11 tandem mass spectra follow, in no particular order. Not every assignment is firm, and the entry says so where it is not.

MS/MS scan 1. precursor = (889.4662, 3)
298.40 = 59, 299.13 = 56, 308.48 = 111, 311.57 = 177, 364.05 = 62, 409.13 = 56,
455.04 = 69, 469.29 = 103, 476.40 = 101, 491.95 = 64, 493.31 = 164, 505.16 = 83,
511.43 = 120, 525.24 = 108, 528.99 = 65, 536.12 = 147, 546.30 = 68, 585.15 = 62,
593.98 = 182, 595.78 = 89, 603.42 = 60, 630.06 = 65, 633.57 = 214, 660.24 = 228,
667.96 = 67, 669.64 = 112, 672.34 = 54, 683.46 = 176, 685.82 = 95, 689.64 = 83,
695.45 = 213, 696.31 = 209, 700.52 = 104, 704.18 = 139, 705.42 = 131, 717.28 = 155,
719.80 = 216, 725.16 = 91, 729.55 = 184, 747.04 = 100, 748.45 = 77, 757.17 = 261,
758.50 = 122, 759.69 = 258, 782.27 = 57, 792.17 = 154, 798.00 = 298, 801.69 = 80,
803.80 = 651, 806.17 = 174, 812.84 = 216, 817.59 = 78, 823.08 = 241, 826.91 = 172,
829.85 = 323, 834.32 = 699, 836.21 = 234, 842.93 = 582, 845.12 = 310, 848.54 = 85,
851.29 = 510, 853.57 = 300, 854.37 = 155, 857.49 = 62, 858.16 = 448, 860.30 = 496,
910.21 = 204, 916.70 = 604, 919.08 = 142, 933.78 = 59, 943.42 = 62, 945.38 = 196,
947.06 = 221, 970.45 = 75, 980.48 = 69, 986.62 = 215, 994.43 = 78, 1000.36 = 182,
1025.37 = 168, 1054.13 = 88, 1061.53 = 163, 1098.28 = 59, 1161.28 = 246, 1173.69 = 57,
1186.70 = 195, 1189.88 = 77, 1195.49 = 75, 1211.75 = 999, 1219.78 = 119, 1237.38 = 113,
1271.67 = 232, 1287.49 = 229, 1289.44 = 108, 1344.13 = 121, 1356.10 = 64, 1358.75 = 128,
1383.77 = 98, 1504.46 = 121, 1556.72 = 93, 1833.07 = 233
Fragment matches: 683.46 = b11(2+); 695.45 = b5; 782.27 = b6; 803.80 = b13(2+); 834.32 = y8; 851.29 = b14-H2O(2+); 860.30 = b14(2+); 910.21 = b7; 916.70 = b15(2+); 943.42 = y17(2+); 945.38 = b16(2+); 986.62 = y18(2+); 994.43 = b17(2+); 1025.37 = b8; 1173.69 = y11; 1211.75 = b21(2+)
Shortlist:
1. (cam)-DFIYVSQDPKDQLLLGPTYATPK	leaning
Precursor neutral mass: 2665.377 Da

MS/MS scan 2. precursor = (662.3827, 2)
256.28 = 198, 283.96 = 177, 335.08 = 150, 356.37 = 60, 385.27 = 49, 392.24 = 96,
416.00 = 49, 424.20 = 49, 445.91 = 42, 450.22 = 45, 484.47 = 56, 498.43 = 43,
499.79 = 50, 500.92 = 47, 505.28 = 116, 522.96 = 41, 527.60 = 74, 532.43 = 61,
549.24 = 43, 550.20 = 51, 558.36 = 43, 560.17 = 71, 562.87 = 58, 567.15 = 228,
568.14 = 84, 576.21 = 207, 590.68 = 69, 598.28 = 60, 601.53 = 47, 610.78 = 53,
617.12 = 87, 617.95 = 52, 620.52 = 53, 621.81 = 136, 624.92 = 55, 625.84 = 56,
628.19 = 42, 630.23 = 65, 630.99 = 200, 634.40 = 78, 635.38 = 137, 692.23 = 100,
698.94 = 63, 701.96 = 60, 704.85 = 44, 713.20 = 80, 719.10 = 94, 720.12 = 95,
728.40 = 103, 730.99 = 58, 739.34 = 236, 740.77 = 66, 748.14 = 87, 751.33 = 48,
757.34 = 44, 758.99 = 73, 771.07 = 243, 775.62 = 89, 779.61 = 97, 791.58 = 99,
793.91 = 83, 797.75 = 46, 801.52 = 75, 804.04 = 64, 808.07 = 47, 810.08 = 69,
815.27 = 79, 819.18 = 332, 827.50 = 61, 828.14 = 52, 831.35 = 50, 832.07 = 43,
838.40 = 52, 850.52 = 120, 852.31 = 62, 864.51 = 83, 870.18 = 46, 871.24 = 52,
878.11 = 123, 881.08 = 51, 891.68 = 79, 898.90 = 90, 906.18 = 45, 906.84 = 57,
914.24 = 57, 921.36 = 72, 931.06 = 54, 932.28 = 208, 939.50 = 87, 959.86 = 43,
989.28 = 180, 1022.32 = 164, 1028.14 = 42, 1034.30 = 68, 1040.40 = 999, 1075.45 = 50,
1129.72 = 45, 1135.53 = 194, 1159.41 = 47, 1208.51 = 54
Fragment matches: 283.96 = b2; 335.08 = y3; 392.24 = y4; 505.28 = y5; 567.15 = b5-H2O; 568.14 = b5-H2O isotope; 576.21 = y6; 739.34 = y7; 748.14 = b6; 819.18 = b7; 852.31 = y8; 921.36 = y9-H2O; 932.28 = b8; 939.50 = y9; 989.28 = b9; 1022.32 = y10-H2O; 1040.40 = y10; 1135.53 = y11-H2O; 1159.41 = b11-H2O
Shortlist:
1. (cam)-ILTSLYALGTSK	leaning
Precursor neutral mass: 1322.751 Da

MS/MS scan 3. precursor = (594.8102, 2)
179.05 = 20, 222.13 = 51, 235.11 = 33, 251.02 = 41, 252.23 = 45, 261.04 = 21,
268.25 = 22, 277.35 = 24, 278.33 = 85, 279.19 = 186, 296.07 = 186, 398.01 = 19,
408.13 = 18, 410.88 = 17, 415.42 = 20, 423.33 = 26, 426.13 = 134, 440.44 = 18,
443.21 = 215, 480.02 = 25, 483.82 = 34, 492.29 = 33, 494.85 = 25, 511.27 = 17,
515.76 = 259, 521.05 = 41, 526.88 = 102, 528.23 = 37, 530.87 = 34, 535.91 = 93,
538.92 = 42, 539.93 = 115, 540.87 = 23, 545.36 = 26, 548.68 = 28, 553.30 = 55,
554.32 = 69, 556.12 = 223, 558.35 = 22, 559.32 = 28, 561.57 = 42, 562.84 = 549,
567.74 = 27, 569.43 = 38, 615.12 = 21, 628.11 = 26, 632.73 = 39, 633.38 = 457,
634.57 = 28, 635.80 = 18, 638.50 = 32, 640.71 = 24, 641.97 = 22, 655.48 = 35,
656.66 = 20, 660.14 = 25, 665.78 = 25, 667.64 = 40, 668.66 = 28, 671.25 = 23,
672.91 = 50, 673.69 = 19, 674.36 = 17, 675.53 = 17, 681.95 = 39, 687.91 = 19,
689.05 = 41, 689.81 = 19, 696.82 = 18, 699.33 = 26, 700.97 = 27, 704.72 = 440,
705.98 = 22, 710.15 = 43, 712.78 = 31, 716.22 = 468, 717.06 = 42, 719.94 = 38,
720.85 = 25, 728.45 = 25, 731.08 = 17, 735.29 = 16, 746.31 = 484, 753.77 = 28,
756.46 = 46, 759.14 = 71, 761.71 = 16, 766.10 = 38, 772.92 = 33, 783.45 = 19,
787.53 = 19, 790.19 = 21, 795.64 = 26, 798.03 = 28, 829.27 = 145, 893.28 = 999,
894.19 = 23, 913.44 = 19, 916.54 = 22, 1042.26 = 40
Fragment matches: 296.07 = b2; 426.13 = b3-NH3; 443.21 = b3; 515.76 = y8(2+); 535.91 = y4; 556.12 = b4; 633.38 = y5; 634.57 = y5 isotope; 746.31 = y6; 893.28 = y7; 894.19 = y7 isotope
Shortlist:
1. (cam)-THFLPLM(ox)EK	leaning
Precursor neutral mass: 1187.606 Da

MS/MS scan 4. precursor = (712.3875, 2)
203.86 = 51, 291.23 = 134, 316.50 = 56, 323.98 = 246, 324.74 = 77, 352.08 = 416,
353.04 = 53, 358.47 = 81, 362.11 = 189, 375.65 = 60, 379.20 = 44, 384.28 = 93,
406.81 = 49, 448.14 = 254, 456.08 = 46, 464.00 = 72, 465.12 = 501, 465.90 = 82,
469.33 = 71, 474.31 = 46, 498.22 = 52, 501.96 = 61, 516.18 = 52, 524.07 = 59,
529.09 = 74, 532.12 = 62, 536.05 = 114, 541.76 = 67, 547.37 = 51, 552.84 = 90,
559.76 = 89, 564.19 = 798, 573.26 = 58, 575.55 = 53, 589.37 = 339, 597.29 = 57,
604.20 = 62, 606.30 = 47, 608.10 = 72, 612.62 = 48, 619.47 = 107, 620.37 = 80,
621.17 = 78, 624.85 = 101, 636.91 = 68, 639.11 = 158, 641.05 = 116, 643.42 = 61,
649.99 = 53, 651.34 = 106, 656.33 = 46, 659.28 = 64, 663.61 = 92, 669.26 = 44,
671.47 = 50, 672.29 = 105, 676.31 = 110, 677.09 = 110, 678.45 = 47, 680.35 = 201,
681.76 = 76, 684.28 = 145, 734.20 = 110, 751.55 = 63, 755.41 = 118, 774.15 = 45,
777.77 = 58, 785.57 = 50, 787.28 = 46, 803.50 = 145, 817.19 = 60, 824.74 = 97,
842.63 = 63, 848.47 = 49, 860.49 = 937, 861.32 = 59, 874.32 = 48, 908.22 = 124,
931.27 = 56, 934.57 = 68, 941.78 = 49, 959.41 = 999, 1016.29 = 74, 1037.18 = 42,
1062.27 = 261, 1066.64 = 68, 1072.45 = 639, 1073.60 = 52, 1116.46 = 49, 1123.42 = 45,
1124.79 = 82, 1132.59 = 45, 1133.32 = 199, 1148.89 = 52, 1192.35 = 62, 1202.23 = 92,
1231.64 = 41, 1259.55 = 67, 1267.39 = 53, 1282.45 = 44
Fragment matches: 291.23 = y3; 323.98 = a2; 352.08 = b2; 353.04 = b2 isotope; 362.11 = y4; 465.12 = b3; 532.12 = y6; 564.19 = b4; 589.37 = y7; 672.29 = y8-H2O; 734.20 = b6; 803.50 = y9; 860.49 = y10; 861.32 = y10 isotope; 874.32 = b8-H2O; 959.41 = y11; 1062.27 = b10; 1072.45 = y12; 1073.60 = y12 isotope; 1133.32 = b11; 1259.55 = b13-H2O
Shortlist:
1. (cam)-M(ox)FLVGLTGGIASGK	leaning
Precursor neutral mass: 1422.760 Da

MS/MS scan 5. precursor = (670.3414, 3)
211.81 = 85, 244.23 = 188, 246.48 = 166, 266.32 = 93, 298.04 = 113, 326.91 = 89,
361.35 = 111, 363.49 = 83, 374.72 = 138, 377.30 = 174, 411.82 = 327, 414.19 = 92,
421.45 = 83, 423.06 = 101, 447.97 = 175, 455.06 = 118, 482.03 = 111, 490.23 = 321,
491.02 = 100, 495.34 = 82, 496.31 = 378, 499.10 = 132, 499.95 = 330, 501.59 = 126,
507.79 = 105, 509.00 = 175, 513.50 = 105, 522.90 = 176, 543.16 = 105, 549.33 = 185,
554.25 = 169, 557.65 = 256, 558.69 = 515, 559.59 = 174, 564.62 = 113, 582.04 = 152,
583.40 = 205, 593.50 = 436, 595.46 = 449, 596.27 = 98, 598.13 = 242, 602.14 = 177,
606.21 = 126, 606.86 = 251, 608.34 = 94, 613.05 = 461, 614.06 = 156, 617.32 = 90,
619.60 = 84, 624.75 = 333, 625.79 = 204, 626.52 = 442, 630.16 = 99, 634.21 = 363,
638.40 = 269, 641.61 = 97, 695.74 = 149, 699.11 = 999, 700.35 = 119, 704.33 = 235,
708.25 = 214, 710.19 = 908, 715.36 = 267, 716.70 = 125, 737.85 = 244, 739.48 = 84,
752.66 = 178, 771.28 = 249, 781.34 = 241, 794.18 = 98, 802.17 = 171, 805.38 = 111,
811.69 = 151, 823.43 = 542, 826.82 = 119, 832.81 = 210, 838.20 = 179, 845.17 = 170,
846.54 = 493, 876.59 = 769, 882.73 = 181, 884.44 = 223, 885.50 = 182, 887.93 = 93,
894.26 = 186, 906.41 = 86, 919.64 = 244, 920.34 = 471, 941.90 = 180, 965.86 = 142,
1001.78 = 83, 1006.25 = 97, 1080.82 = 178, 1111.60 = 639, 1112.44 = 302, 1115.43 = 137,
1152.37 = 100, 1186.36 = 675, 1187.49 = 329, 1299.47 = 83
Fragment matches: 447.97 = y4; 482.03 = b4-H2O; 499.95 = b4; 522.90 = b9(2+); 558.69 = b10(2+); 593.50 = b11(2+); 613.05 = b5; 614.06 = b5 isotope; 699.11 = y13(2+); 710.19 = y6; 781.34 = b14(2+); 811.69 = y15(2+); 823.43 = y7; 876.59 = y16(2+); 894.26 = y8; 920.34 = y17(2+); 1115.43 = b10; 1186.36 = b11; 1187.49 = b11 isotope; 1299.47 = b12
Shortlist:
1. (cam)-ISELLGMDKAALDFSDAR	leaning
Precursor neutral mass: 2008.002 Da

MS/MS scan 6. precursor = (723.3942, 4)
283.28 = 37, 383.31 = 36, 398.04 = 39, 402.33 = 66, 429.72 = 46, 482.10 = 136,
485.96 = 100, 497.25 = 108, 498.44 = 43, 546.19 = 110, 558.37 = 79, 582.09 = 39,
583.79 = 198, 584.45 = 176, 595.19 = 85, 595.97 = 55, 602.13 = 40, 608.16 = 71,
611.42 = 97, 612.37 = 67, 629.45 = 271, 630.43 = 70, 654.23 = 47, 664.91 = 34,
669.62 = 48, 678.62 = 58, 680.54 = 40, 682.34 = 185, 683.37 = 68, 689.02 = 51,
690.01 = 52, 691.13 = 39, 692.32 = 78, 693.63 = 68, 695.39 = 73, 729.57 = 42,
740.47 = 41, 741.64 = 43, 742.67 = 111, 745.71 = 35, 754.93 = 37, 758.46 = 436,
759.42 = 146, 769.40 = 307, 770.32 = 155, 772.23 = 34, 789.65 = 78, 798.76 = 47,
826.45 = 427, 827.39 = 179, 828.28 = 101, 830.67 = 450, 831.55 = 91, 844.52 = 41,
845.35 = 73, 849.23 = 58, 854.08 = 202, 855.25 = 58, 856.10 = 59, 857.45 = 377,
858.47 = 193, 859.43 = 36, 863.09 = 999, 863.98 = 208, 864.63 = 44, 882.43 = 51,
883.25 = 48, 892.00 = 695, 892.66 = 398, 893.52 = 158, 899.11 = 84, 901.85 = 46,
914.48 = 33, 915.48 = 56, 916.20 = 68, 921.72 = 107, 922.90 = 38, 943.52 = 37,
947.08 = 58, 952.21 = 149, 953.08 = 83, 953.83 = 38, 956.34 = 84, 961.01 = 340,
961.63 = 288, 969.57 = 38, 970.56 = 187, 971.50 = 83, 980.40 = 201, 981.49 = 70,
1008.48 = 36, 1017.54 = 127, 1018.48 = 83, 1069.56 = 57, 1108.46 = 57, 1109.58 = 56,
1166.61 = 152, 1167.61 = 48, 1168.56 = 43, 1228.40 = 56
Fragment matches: 402.33 = y4; 485.96 = y9(2+); 497.25 = b4; 498.44 = b4 isotope; 558.37 = y5; 583.79 = y11(2+); 595.19 = y17(3+); 611.42 = b5; 629.45 = y6; 630.43 = y6 isotope; 682.34 = b6; 683.37 = b6 isotope; 742.67 = y14(2+); 758.46 = y7; 759.42 = y7 isotope; 769.40 = b7; 770.32 = b7 isotope; 826.45 = b8; 827.39 = b8 isotope; 830.67 = b24(3+); 854.08 = b17-H2O(2+); 857.45 = y8; 858.47 = y8 isotope; 863.09 = b17(2+); 892.00 = y17(2+); 952.21 = b19-H2O(2+); 956.34 = y18(2+); 961.01 = b19(2+); 970.56 = y9; 971.50 = y9 isotope; 980.40 = b10; 981.49 = b10 isotope; 1017.54 = b20(2+); 1069.56 = y10; 1166.61 = y11; 1167.61 = y11 isotope
Shortlist:
1. (cam)-IRAVNASGPGKPSDTSEPVLVEARPGTK	leaning
Precursor neutral mass: 2889.548 Da

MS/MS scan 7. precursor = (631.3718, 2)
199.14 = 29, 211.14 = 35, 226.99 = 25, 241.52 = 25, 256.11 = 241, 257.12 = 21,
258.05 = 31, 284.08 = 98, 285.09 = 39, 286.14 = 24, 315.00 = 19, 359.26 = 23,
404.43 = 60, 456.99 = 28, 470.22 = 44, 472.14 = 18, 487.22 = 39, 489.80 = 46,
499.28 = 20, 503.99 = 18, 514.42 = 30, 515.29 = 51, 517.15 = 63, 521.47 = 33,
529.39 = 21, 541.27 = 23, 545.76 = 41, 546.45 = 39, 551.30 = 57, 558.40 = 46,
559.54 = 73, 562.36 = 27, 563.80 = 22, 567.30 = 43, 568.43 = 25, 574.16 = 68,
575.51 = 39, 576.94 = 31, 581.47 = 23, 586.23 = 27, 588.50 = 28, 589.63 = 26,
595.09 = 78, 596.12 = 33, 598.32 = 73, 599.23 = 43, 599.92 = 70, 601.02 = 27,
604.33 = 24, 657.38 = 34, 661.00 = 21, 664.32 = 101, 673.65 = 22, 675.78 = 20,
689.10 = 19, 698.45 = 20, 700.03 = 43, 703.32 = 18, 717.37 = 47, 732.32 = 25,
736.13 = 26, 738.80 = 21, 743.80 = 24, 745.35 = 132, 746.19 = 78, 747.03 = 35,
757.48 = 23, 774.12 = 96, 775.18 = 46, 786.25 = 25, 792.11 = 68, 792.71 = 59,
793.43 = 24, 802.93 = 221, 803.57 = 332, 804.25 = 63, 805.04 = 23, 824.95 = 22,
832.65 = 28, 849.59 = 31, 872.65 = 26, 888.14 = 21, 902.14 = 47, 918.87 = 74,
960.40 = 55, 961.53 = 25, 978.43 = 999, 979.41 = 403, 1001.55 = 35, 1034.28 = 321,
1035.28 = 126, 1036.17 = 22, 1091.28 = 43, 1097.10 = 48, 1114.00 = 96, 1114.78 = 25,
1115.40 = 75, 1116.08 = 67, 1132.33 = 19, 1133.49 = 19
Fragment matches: 256.11 = a2; 258.05 = y2-H2O; 284.08 = b2; 470.22 = b3; 499.28 = y4-H2O; 598.32 = b4; 664.32 = y5; 745.35 = b5; 746.19 = b5 isotope; 960.40 = y7-H2O; 978.43 = y7; 979.41 = y7 isotope; 1115.40 = b8
Shortlist:
1. (cam)-IIWQFIKEK	fairly confident
Molecular formula: C62H96N14O14
Bonds covered: 5 of 8
Protein: Isocitrate dehydrogenase [NADP], mitochondrial (Idh2, P54071)
Precursor neutral mass: 1260.729 Da

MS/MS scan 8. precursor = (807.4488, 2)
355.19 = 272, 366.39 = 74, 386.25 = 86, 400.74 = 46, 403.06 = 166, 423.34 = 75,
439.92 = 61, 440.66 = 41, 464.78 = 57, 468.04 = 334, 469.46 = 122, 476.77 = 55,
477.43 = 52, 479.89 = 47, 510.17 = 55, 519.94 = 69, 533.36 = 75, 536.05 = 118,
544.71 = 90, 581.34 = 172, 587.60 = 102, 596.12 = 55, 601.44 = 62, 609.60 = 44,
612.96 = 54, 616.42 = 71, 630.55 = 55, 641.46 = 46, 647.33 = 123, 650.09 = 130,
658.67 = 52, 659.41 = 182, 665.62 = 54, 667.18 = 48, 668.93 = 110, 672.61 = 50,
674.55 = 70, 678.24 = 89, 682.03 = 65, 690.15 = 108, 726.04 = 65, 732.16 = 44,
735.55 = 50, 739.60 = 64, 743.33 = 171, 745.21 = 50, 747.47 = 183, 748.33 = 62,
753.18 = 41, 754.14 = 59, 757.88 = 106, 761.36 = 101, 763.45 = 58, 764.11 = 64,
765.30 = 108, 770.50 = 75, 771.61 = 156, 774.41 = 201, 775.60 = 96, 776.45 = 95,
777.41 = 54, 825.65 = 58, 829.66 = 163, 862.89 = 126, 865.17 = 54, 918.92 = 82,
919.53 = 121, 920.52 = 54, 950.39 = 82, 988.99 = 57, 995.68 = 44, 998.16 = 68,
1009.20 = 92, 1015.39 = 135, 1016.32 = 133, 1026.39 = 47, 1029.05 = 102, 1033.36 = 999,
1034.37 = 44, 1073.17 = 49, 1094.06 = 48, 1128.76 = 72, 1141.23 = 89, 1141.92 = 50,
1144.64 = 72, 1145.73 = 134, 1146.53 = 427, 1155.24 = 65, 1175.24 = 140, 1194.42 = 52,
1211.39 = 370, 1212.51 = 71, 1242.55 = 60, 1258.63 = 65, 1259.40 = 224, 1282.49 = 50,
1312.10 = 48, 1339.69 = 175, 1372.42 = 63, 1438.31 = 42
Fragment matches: 355.19 = b4; 386.25 = y3-NH3; 403.06 = y3; 468.04 = b5; 581.34 = b6; 678.24 = b7-NH3; 690.15 = y6; 919.53 = y9; 920.52 = y9 isotope; 1015.39 = y10-H2O; 1033.36 = y10; 1034.37 = y10 isotope; 1146.53 = y11; 1211.39 = b13; 1212.51 = b13 isotope; 1242.55 = y12-NH3; 1259.40 = y12; 1339.69 = b14
Shortlist:
1. LGIAILNGGN(deam)STVQQK	leaning
2. LGIAILN(deam)GGNSTVQQK	doubtful
Protein: Ryanodine receptor 2 (Ryr2, E9Q401)
Precursor neutral mass: 1612.883 Da

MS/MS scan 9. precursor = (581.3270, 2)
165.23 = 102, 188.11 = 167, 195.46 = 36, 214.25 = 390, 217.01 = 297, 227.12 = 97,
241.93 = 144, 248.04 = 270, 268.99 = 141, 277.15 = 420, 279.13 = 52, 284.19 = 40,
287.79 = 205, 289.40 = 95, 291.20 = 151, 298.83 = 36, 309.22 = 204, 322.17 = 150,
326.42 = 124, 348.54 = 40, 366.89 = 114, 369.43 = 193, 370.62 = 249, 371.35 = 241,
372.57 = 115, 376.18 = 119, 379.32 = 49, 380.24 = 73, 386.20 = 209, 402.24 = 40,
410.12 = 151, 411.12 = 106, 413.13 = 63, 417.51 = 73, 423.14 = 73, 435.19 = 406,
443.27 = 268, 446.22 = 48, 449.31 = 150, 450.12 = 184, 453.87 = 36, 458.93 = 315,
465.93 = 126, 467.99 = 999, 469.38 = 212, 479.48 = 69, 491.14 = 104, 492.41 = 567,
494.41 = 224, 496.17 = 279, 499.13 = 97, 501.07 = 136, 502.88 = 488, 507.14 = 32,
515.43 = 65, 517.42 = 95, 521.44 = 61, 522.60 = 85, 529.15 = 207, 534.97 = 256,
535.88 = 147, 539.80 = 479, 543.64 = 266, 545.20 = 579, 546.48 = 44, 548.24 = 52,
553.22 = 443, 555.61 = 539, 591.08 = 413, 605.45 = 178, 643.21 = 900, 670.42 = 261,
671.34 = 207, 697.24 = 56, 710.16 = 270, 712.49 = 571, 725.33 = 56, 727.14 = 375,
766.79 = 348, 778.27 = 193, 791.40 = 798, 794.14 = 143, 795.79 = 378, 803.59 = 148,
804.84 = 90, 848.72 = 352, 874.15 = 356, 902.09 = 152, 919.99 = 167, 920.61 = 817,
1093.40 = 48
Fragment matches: 214.25 = a2; 241.93 = b2; 371.35 = b3; 435.19 = y3; 492.41 = y4; 517.42 = y8(2+); 605.45 = y5; 670.42 = b5; 727.14 = b6; 791.40 = y6; 920.61 = y7
Shortlist:
1. (cam)-ALEWLGFIR	fairly confident
Molecular formula: C56H84N14O13
Bonds covered: 6 of 8
Precursor neutral mass: 1160.639 Da

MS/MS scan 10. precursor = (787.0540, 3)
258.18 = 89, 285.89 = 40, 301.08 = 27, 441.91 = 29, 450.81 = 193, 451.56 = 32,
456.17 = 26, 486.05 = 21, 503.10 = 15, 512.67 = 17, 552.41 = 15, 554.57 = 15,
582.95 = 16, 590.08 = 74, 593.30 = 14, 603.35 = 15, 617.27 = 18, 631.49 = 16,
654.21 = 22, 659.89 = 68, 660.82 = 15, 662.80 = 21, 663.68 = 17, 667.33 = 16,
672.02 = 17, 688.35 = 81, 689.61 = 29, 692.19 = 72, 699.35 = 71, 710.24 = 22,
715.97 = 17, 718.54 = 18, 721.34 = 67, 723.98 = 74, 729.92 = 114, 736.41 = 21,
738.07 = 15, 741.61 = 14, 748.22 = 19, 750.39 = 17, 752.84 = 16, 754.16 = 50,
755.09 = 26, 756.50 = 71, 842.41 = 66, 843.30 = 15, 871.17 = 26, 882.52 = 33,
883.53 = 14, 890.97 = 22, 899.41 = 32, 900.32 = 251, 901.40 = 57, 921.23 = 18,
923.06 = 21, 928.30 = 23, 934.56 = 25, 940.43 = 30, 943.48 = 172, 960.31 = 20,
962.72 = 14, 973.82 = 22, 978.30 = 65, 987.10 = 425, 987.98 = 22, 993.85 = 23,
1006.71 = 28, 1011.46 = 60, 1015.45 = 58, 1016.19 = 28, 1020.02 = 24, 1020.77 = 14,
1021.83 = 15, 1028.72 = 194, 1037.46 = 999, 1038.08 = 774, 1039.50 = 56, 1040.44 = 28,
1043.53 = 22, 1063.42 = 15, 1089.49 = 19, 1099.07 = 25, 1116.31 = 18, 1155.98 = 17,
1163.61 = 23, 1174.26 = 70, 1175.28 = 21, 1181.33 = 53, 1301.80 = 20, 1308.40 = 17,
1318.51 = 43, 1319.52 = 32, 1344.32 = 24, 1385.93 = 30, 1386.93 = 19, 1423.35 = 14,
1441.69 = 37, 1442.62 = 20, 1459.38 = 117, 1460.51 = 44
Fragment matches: 258.18 = a2; 285.89 = b2; 450.81 = y9(2+); 456.17 = b4-H2O; 654.21 = y12(2+); 688.35 = y7; 729.92 = y20(3+) or b12(2+); 842.41 = y15(2+); 900.32 = y9; 901.40 = y9 isotope; 943.48 = y17(2+); 987.10 = y18(2+); 1015.45 = y10; 1028.72 = y19-H2O(2+) or y19-NH3(2+); 1037.46 = y19(2+); 1181.33 = b10; 1459.38 = b12; 1460.51 = b12 isotope
Shortlist:
1. (cam)-DLTSSDTFKEYDPDGKGVISK	tentative
2. D(cam)LTSSDTFKEYDPDGKGVISK	doubtful
Precursor neutral mass: 2358.140 Da

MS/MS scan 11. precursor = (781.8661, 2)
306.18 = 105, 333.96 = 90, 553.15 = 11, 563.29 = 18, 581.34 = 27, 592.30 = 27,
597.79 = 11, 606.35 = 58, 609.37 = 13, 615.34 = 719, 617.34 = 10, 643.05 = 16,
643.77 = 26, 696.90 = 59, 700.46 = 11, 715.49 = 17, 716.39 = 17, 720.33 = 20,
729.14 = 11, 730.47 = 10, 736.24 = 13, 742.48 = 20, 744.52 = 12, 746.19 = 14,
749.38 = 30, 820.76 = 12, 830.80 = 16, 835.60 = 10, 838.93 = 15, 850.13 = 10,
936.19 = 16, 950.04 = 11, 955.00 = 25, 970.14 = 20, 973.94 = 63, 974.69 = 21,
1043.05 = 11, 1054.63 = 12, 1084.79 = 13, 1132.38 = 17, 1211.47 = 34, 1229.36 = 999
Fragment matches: 306.18 = a2; 333.96 = b2; 606.35 = y11-H2O(2+); 615.34 = y11(2+); 696.90 = y12(2+); 1211.47 = y11-H2O; 1229.36 = y11
Shortlist:
1. (cam)-IYPGSGNTYYNEK	fairly confident
Molecular formula: C70H99N17O24
Bonds covered: 2 of 12
Precursor neutral mass: 1561.718 Da

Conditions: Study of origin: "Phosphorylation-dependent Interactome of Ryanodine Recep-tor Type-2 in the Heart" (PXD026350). The sample was prepared from Mus musculus. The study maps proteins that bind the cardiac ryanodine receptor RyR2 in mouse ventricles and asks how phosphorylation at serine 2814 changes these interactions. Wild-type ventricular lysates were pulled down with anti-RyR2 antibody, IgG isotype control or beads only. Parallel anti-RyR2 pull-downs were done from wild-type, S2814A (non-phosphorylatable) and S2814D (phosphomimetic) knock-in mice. The sample: material: heart ventricle lysate. Peptides were generated by digestion with trypsin. Which instrument and fragmentation? LTQ Orbitrap Discovery and CID. Fragment tolerance: 0.5 m/z.